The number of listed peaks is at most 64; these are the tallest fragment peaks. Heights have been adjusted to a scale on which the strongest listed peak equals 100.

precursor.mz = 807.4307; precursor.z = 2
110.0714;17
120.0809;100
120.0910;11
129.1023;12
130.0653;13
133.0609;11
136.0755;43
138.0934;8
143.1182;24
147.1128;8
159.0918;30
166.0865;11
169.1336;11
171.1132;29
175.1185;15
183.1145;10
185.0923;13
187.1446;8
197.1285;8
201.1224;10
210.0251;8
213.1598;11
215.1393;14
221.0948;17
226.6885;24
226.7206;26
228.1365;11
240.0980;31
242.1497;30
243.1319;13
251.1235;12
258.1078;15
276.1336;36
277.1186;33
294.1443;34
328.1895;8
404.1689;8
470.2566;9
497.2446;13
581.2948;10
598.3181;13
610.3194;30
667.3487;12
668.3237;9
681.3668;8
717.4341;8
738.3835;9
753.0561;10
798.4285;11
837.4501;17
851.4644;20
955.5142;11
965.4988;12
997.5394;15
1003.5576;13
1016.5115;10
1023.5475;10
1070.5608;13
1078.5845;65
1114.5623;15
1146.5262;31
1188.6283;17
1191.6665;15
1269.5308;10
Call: AVAPSPSGAIGGLLEQF (prob. 99%)
Modifications: none
Theoretical neutral mass: 1612.8461 Da
Backbone bonds with an ion: 12 of 16
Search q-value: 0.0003
Protein match: Phosphatidylinositol-3,5-bisphosphate 3-phosphatase MTMR14 (MTMR14, Q8NCE2)
Protein's organism: Homo sapiens
Observed mass: 1612.847 Da
Specificity: one end was not made by the enzyme
Residues the ladder does not order: A1-V2, P4-S5, P6-S7
Annotated peaks:
F immonium	120.0809
a2	143.1182
y1	166.0865
b2	171.1132
internal IGG	228.1365
b3	242.1497
y2-H2O	276.1336
y2-NH3	277.1186
y2	294.1443
b7	610.3194
b8	667.3487
b9	738.3835
parent-H2O²⁺	798.4285
b10	851.4644
b12	965.4988
b13	1078.5845
y12	1188.6283
b14	1191.6665

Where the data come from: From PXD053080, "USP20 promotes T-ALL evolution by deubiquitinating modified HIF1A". The sample under study is from Homo sapiens. Sample conditions: material: cell lysate immunoprecipitate; genotype: USP20-Flag overexpression; treatment: anti-Flag (USP20-Flag) pull-down. For digestion, trypsin was used. The measurements were made on Orbitrap Exploris 480. Peaks come from MaxQuant's processed lists, in which most multiply charged fragments are given as 1+.